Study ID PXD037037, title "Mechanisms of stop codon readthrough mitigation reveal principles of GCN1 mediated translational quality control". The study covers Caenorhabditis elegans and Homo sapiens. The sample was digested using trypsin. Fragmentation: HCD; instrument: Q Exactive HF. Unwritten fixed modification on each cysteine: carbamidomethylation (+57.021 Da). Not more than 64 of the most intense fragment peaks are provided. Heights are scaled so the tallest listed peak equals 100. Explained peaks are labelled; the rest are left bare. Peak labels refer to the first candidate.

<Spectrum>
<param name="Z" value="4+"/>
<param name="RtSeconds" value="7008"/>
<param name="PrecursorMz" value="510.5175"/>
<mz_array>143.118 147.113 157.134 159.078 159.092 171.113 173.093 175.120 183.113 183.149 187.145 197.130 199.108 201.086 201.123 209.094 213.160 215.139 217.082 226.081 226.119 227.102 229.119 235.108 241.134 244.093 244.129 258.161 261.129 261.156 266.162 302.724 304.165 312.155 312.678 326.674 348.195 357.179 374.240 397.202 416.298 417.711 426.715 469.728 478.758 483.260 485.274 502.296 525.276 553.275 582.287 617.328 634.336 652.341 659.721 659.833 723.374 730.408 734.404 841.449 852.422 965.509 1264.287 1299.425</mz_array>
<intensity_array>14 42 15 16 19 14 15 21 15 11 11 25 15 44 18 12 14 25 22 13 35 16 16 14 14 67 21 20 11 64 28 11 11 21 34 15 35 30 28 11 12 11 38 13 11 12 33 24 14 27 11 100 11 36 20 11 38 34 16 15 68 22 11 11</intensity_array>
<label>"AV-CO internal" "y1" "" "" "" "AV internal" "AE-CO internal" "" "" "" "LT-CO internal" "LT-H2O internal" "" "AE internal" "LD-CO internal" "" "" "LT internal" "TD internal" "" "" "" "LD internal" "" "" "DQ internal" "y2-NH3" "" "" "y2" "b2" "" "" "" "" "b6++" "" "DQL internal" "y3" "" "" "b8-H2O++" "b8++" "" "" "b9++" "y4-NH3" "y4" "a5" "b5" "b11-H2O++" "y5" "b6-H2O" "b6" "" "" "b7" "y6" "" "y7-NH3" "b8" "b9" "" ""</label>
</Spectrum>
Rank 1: KHTDAVAELTDQLDQLNK
ID confidence: confident
Mass error: +3.8 ppm
Share of listed intensity explained: 67%
Bonds covered: 12 of 17
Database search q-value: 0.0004
From protein: Myosin-4 (unc-54, P02566)
Position in protein: 1204-1221
Protein's organism: Caenorhabditis elegans